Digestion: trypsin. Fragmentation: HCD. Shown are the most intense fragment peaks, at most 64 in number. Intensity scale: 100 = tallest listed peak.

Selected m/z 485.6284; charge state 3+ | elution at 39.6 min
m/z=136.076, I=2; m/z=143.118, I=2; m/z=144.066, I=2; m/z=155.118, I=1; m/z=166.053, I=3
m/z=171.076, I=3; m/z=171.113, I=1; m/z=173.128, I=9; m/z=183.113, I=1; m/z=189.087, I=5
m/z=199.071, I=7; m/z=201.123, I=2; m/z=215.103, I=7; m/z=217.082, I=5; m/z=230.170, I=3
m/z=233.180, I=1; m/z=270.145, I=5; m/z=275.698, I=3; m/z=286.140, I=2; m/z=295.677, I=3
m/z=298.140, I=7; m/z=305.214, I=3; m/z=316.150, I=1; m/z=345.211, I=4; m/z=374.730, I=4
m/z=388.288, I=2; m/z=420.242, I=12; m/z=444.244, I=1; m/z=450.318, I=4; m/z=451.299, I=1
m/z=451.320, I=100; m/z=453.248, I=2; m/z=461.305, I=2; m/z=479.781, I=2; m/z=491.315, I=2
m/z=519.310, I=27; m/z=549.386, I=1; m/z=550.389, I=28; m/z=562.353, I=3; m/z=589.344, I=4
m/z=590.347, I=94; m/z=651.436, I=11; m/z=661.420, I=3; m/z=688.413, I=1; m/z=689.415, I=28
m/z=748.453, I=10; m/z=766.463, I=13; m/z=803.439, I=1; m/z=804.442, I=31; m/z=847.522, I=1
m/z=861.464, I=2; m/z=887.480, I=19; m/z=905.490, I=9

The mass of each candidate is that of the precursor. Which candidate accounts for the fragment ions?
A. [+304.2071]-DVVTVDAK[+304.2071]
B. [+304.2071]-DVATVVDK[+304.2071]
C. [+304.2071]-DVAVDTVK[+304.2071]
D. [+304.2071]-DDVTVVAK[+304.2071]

Answer: C, [+304.2071]-DVAVDTVK[+304.2071].

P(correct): 0.99
Identified fragments: y1 = 451.320; y2 = 550.389; y2++ = 275.698; y3 = 651.436; y4 = 766.463; b1 = 420.242; b2 = 519.310; b3 = 590.347; b4 = 689.415; b5 = 804.442; b6 = 905.490; y4-H2O = 748.453; y4-H2O++ = 374.730; y5-H2O = 847.522; b6-H2O = 887.480; a2 = 491.315; a3 = 562.353; a4 = 661.420; VA-CO internal = 143.118; VA internal = 171.113; TV-CO internal = 173.128; TV-H2O internal = 183.113; DT-CO internal = 189.087; DT-H2O internal = 199.071; TV internal = 201.123; VD internal = 215.103; DT internal = 217.082; AVD internal = 286.140; VDT-H2O internal = 298.140; VDT internal = 316.150; cleaved tag = 305.214